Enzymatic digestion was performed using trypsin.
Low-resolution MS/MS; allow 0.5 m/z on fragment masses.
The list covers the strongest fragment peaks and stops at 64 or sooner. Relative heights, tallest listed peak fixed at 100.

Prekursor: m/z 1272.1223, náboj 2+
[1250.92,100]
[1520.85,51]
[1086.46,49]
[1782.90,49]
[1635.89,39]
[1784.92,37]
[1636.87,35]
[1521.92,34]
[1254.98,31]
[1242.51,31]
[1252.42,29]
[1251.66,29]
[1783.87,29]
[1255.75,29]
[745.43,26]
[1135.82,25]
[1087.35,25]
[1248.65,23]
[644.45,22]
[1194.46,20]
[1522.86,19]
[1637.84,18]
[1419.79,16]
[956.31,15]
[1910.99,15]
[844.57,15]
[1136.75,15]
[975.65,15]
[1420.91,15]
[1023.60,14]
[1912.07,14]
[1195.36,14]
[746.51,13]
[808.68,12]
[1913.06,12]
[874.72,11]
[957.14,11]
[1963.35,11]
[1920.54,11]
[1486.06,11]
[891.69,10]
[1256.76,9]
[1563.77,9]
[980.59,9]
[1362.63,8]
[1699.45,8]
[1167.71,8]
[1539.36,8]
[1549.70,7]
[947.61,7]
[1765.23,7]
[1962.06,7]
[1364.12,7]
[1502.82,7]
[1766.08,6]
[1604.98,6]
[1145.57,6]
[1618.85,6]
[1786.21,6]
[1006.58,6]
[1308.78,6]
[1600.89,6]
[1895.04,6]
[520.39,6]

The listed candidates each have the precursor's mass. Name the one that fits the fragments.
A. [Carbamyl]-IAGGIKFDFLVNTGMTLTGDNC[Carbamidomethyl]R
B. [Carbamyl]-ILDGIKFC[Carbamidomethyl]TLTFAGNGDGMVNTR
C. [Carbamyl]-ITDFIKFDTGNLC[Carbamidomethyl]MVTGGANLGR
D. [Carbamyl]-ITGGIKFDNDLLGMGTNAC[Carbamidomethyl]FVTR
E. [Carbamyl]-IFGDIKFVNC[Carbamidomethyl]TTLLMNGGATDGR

[Carbamyl]-ITDFIKFDTGNLC[Carbamidomethyl]MVTGGANLGR, option C. Matched b and y ion counts: 3 for A, 1 for B, 19 for C, 3 for D and 3 for E.

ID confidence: very likely
Labelled peaks:
520.39  b4
644.45  y7
745.43  y8
746.51  y8 isotope
844.57  y9
956.31  y18(2+)
975.65  y10
1006.58  b8-NH3
1023.60  b8
1086.46  y20(2+)
1135.82  y11
1136.75  y11 isotope
1194.46  y22(2+)
1248.65  y12
1362.63  y13
1419.79  y14
1420.91  y14 isotope
1502.82  y15-H2O
1520.85  y15
1521.92  y15 isotope
1618.85  y16-NH3
1635.89  y16
1636.87  y16 isotope
1782.90  y17
1783.87  y17 isotope
1910.99  y18
1912.07  y18 isotope